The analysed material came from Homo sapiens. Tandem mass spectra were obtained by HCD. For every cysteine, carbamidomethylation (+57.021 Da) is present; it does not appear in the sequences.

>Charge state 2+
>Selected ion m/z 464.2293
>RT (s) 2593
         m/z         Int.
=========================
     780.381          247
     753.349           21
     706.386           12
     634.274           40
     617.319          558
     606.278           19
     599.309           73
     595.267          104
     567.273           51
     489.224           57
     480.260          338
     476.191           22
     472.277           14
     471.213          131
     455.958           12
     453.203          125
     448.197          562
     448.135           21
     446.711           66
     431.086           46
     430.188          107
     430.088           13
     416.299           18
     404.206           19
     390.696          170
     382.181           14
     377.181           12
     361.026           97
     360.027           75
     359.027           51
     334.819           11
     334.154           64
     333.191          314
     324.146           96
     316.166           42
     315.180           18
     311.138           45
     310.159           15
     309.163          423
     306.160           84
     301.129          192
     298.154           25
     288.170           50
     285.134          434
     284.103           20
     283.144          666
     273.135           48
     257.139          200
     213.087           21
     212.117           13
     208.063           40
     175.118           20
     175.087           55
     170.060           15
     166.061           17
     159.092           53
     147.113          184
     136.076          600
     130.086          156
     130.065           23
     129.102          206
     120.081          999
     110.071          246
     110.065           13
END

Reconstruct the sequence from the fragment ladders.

Taking the precursor at m/z 464.2293 with its charge of 2+, we get a neutral mass of 926.444 Da.

Reading the y ions from the C-terminus, with water plus a proton (19.018) as the start:
y1 147.113: +128.095 = K
y2 333.191: +186.078 = W
y3 480.260: +147.069 = F
y4 617.319: +137.059 = H
y5 780.381: +163.062 = Y
Gap from the last y ion to MH+: 147.07 = F

b ions in order from the N-terminus, measured from a proton (1.007):
b2 311.138: +310.131 = a gap that may be F + Y (this step gives no order)
b3 448.197: +137.059 = H
b4 595.267: +147.070 = F
Last b -> MH+ - H2O (whole peptide): 314.17 = a gap that may be K + W (this step gives no order)

We match the spectrum to FYHFWK, calculated mass 926.444 Da.

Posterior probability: 98%
Interpreted peaks:
imm(F)	120.081
a2	283.144
imm(Y)	136.076
b3	448.197
y4	617.319
internal-HF	285.134
y4++	309.163
y3	480.260
y2	333.191
y5	780.381
imm(H)	110.071
y1-H2O	129.102
internal-HF-CO	257.139
internal-YH	301.129
y1	147.113
y5++	390.696
y1-NH3	130.086
internal-HFW	471.213
b3-H2O	430.188
b4	595.267
internal-FW-CO	306.160
y4-H2O	599.309
internal-FW	334.154
imm(W)	159.092
a4	567.273
internal-YH-CO	273.135
b2	311.138
y2-NH3	316.166
internal-YHFW	634.274
y2-H2O	315.180
y5-NH3++	382.181